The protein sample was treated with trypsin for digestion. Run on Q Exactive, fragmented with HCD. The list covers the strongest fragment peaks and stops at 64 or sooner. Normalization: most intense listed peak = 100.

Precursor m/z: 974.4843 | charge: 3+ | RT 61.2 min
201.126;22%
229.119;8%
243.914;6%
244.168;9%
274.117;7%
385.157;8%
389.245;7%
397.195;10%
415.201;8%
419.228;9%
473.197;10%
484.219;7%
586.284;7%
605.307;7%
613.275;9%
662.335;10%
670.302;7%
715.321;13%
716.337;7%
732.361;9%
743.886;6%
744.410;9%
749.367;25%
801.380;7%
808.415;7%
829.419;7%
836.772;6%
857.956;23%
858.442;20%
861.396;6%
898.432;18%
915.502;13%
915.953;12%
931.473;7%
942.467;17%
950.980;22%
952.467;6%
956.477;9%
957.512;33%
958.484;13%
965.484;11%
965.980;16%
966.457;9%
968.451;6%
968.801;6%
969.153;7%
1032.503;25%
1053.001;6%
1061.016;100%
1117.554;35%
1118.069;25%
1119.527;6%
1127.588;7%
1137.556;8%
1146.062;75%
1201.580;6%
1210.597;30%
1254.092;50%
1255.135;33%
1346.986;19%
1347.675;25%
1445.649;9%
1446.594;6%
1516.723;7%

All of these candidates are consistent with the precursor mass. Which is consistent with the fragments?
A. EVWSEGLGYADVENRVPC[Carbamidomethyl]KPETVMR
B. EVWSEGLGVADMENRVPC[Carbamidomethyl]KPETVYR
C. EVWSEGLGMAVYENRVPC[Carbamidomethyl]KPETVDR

A

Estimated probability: 99%
Fragment assignments:
201.13	a2
229.12	b2
397.20	b3-H2O
415.20	b3
484.22	b4-H2O
732.36	y6
743.89	y12++
801.38	b7
808.42	y13++
857.96	y14++
898.43	y23+++
942.47	b17-H2O++
950.98	y16++
968.45	parent-H2O+++
968.80	parent-NH3+++
1032.50	y17++
1061.02	y18++
1117.55	y9
1137.56	y20-NH3++
1146.06	y20++
1201.58	y21-H2O++
1210.60	y21++
1254.09	y22++